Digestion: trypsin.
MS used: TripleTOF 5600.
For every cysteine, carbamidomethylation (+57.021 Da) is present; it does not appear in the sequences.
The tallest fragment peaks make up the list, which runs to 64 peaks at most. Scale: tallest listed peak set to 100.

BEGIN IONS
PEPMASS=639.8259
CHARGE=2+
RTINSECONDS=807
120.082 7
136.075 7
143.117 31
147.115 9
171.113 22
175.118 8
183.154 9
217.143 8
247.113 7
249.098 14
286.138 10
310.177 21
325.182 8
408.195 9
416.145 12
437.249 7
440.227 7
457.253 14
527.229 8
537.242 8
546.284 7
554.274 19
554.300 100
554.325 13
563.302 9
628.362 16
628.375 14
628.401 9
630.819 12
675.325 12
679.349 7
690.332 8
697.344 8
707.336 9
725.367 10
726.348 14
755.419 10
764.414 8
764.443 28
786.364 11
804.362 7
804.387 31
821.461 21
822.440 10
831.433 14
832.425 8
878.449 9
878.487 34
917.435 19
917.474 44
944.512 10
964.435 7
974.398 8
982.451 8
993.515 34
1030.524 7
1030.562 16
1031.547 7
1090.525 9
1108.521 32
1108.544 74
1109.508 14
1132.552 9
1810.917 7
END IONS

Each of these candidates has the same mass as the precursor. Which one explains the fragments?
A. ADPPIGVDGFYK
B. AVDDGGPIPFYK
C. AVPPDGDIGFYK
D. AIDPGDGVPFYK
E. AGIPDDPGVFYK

The answer is B.

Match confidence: near certain, 99%
Assignments: 120.082: imm(F), 136.075: imm(Y), 143.117: a2, 147.115: y1, 171.113: b2, 286.138: b3, 310.177: y2, 408.195: int PFY, 440.227: y3-NH3, 457.253: y3, 554.300: y4, 630.819: precursor-H2O 2+, 707.336: b8-H2O, 725.367: b8, 764.443: y6, 804.387: b9-H2O, 821.461: y7, 878.487: y8, 993.515: y9, 1090.525: y10-H2O, 1108.521: y10, 1132.552: b11